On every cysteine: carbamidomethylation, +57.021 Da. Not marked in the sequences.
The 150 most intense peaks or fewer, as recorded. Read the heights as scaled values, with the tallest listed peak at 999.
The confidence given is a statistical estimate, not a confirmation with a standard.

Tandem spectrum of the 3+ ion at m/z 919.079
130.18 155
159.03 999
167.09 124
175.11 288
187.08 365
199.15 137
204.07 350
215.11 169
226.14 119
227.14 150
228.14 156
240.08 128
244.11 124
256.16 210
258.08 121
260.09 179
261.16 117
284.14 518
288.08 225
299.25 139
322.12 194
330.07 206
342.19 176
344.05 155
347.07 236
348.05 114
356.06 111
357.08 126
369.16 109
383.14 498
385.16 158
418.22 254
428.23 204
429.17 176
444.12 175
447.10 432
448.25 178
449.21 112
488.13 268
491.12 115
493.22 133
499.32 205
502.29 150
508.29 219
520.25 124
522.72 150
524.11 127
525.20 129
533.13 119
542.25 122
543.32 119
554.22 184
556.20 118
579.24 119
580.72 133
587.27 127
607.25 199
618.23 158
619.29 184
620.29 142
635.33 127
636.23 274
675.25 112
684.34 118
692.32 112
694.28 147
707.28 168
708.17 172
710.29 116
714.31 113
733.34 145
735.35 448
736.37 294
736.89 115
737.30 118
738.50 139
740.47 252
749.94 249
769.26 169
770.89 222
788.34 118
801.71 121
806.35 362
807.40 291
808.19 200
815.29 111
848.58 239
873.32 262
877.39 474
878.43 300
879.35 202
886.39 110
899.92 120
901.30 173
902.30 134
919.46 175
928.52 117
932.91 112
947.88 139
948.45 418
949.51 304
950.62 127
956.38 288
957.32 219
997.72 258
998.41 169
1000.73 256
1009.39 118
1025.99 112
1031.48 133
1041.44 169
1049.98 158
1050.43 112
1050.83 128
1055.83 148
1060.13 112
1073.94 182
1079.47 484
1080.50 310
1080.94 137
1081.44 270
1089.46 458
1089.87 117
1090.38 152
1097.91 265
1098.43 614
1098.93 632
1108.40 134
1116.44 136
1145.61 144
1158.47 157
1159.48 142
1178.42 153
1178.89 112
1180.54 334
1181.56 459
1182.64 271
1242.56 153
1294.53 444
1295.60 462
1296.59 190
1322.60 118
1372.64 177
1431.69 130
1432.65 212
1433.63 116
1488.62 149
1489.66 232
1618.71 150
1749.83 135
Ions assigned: 175.11: y1 +R, 508.29: y4 +FAD, 636.23: y5 +Q, 735.35: y6 +V, 806.35: y7 +A, 877.39: y8 +A, 948.45: y9 +A, 1079.47: y10 +M, 1180.54: y11 +T, 1294.53: y12 +N, 1431.69: y13 +H, 1488.62: y14 +G, 956.38: y17^2 +YME, 1098.43: y19^2 +PW, 1178.42: y20^2 +C, 215.11: b2 +IT, 618.23: y5-H2O, 619.29: y5-NH3, 383.14: b3-H2O, 187.08: a2, 788.34: b12^2 or y7-H2O, 159.03: W immonium, 878.43: y8+i, 949.51: y9+i, 1080.50: y10+i
Peptide matches:
* ITWCPWYMEGHNTMAAAVQFADR: near certain
PTMs: only the fixed ones | Theoretical neutral mass: 2754.2141 Da | Matched intensity: 28% | Bonds covered: 16 of 22 | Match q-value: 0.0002 | Species: Trichodesmium erythraeum | Order not fixed by the main ion series: I1-T2, P5-W6, Y7-E9, F20-D22

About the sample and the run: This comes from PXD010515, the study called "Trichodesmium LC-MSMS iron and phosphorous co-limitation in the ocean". Derived from Trichodesmium erythraeum IMS101. The sample: strain: IMS101. Proteins were subjected to digestion with trypsin. Measured on Orbitrap Fusion. The fragment scans are low resolution (about ±0.5 m/z).